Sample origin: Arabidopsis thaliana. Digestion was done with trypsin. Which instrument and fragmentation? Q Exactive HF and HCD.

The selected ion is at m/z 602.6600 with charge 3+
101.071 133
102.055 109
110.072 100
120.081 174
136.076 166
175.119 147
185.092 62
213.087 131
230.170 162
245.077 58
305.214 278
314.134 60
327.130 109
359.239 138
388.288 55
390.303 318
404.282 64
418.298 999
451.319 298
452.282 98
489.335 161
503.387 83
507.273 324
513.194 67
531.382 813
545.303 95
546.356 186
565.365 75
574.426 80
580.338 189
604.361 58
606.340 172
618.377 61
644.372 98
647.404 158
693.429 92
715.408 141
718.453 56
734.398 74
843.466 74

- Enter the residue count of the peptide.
  15 residues.

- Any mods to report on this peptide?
  Yes, this peptide carries a TMTpro tag on the N-terminus.

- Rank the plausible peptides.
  {"(tmtpro)-SDVQGTAQAVADALR": "very strong"}

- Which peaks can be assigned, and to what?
  507.273	b2
305.214	tag ion
606.340	b3
175.119	y1
715.408	y7
359.239	y3
101.071	Imm-Q
644.372	y6
545.303	y5
843.466	y8
734.398	b4

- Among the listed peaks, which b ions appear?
  b2, b3 and b4.

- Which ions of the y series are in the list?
  y1, y3, y5, y6, y7 and y8.

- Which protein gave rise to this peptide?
  Translation initiation factor IF-2, mitochondrial (At4g11160, Q67ZW2), residues 530 to 544; the same sequence is also encoded elsewhere (other genes: 5).

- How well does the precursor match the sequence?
  The computed m/z is 602.6607; the error is therefore -1.2 ppm.